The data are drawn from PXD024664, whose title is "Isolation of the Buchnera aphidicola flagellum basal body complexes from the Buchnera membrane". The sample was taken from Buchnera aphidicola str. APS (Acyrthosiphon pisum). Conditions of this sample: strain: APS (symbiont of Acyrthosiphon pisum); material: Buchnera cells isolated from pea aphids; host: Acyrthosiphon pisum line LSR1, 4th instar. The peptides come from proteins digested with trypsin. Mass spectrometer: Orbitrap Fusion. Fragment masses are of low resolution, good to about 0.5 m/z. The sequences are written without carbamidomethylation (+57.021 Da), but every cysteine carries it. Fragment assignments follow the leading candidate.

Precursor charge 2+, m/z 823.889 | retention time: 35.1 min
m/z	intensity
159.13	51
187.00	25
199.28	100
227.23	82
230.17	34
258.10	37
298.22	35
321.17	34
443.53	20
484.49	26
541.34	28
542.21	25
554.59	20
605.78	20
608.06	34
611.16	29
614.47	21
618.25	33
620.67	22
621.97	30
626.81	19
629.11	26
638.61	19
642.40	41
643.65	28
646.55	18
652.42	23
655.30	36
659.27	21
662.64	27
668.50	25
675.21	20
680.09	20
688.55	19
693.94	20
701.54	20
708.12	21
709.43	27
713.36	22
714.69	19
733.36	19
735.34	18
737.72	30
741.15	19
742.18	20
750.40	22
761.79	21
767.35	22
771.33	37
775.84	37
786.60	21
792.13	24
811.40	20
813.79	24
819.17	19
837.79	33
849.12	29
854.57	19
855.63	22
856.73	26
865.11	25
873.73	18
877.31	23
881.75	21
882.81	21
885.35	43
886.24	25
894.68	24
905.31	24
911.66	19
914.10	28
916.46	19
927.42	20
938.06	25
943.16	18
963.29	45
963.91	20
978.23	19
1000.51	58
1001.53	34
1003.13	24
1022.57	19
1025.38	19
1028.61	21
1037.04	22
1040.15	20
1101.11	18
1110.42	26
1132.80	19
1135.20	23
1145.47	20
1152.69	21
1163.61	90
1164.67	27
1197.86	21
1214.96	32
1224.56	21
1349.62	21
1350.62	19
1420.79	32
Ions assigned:
321.17	y3
541.34	y5
642.40	y6
771.33	y7
885.35	y8
443.53	y8 2+
1000.51	y9
1349.62	y11
1420.79	y12
227.23	b2
298.22	b3
199.28	a2
484.49	b4 or y4
1145.47	b10-H2O or y10-H2O
1163.61	y10 or b10
159.13	immonium W
886.24	y8 isotope
1001.53	y9 isotope
1350.62	y11 isotope
Peptide candidates: {"LIAWYDNETGYSSK": "99%"}
Modifications: none
Molecular formula: C75H107N17O25
Calculated mass: 1645.7624 Da
Share of listed intensity explained: 29%
Bonds covered: 8 of 13
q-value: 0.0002
Protein: Glyceraldehyde-3-phosphate dehydrogenase (gapA, P57384)
Observed mass: 1645.763 Da
Order not shown by the fragments: W4-Y5, G10-Y11, S12-K14